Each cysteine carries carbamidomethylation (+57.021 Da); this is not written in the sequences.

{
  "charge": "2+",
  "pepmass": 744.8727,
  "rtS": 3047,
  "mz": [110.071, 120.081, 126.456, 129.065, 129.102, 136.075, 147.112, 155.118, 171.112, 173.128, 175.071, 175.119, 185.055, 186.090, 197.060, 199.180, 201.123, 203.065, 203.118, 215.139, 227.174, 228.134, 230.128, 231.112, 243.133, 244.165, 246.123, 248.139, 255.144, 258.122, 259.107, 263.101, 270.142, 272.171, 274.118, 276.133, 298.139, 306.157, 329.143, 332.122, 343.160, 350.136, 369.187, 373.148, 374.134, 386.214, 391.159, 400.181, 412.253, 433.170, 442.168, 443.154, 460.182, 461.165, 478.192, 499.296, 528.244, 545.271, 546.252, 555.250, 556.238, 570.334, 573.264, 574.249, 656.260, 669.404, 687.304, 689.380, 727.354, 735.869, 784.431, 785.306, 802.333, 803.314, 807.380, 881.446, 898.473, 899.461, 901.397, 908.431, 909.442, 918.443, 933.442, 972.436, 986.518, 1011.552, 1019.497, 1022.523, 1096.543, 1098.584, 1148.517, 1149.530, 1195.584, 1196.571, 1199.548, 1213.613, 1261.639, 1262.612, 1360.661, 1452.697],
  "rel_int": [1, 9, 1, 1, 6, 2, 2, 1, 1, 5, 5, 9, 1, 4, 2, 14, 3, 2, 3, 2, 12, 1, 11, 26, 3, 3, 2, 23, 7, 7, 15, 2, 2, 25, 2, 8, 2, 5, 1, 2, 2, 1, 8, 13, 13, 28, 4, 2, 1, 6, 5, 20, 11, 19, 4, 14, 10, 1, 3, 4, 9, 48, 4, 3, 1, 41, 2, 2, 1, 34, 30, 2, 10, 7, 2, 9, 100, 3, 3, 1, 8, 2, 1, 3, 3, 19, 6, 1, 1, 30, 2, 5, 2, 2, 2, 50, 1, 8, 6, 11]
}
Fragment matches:
  175.119 y1
  272.171 y2
  386.214 y3
  499.296 y4
  570.334 y5
  669.404 y6
  784.431 y7
  898.473 y8
  1011.552 y9
  1098.584 y10
  1213.613 y11
  276.133 b2
  391.159 b3
  478.192 b4
  255.144 y2-NH3
  369.187 y3-NH3
  881.446 y8-NH3
  258.122 b2-H2O
  259.107 b2-NH3
  373.148 b3-H2O
  374.134 b3-NH3
  460.182 b4-H2O
  461.165 b4-NH3
  573.264 b5-H2O
  574.249 b5-NH3
  687.304 b6-H2O
  802.333 b7-H2O
  803.314 b7-NH3
  901.397 b8-H2O
  972.436 b9-H2O
  248.139 a2
  735.869 parent-H2O 2+
  171.112 internal-VA
  173.128 internal-SI-CO
  175.071 internal-N(deam)S-CO
  185.055 internal-N(deam)S-H2O
  201.123 internal-SI
  203.065 internal-N(deam)S
  228.134 internal-IN
  263.101 internal-FN(deam)
  329.143 internal-NDV
  332.122 internal-FN(deam)S-H2O
  343.160 internal-IND
  350.136 internal-FN(deam)S
  400.181 internal-NDVA
  120.081 imm(F)
Candidate peptides:
  QFN(deam)SINDVAINPR [99%]
Chemical formula: C64H101N19O22
Calculated monoisotopic mass: 1487.7369 Da
Precursor mass error: -4.0 ppm
Share of listed intensity explained: 73%
Bonds covered: 11 of 12
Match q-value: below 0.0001
Source protein: SMP-30/Gluconolactonase/LRE-like region domain-containing protein (SMACR_06848, A0A8S8ZPJ0)
Residues: 213-225
Protein's organism: Sordaria macrospora
Order taken from the database: Q1-F2

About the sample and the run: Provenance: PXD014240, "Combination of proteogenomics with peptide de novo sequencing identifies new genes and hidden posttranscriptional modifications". Derived from Sordaria macrospora. The sample: strain: R19027 (wild type); genotype: wild type; genome: PRJNA391581; material: mycelium; time: 7 days; medium: BMM liquid medium; method: trypsin digestion, pH 8. The proteins had been digested by trypsin.